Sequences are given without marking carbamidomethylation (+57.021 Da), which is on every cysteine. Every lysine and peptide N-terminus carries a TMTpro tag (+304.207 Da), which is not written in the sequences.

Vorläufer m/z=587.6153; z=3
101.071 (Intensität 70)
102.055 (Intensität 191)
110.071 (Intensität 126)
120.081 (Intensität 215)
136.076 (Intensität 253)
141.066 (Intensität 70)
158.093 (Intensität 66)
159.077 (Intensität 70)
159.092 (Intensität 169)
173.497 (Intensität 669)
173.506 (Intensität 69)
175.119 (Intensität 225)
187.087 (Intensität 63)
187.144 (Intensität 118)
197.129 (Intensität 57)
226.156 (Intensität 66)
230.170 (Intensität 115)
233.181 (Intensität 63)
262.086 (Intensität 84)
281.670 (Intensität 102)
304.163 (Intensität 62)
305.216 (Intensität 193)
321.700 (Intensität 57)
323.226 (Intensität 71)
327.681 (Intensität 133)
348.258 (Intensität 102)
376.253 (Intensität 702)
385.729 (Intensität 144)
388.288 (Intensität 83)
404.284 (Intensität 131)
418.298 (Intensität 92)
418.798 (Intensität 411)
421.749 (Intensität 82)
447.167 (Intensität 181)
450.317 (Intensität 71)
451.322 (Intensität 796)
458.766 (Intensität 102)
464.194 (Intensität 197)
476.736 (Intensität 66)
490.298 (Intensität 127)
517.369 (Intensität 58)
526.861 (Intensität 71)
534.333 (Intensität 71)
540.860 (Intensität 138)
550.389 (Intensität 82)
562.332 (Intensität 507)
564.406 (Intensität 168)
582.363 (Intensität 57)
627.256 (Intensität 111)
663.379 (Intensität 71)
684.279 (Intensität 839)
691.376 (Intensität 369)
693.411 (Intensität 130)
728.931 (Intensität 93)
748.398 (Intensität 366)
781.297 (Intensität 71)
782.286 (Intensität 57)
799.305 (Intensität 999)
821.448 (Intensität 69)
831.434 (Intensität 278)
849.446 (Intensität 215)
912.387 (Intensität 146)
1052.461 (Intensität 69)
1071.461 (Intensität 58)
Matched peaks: 175.12: y1 +R; 304.16: y2 +E; 464.19: y3 +C; 627.26: y4 +Y; 684.28: y5 +G; 799.31: y6 +D; 912.39: y7 +L; 376.25: b1 +A; 562.33: b2 +W; 691.38: b3 +E; 748.40: b4 +G; 849.45: b5 +T; 158.09: y1-NH3; 447.17: y3-NH3; 781.30: y6-H2O; 782.29: y6-NH3; 831.43: b5-H2O; 348.26: a1; 534.33: a2; 663.38: a3; 821.45: a5; 141.07: int. GT-H2O; 159.08: int. GT; 102.06: Imm-E; 136.08: Imm-Y; 159.09: Imm-W; 305.22: intact tag
Sequence: AWEGTLDGYCER - 0.99
PTMs: only the fixed ones
Molecular formula: C70[13C]7H114N18[15N]2O25S
Theoretical neutral mass: 1759.8160 Da
Precursor error: +4.6 ppm
Explained intensity: 57%
Bond coverage: 11 of 11
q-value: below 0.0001
Precursor neutral mass: 1759.824 Da

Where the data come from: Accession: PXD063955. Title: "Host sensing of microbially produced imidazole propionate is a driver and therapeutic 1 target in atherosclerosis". The sample derives from Mus musculus. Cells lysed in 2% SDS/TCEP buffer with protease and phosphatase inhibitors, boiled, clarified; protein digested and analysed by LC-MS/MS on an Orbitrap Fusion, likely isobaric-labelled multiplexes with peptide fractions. Proteins were subjected to digestion with trypsin. The mass spectrometer used was Orbitrap Fusion, with HCD as the fragmentation method.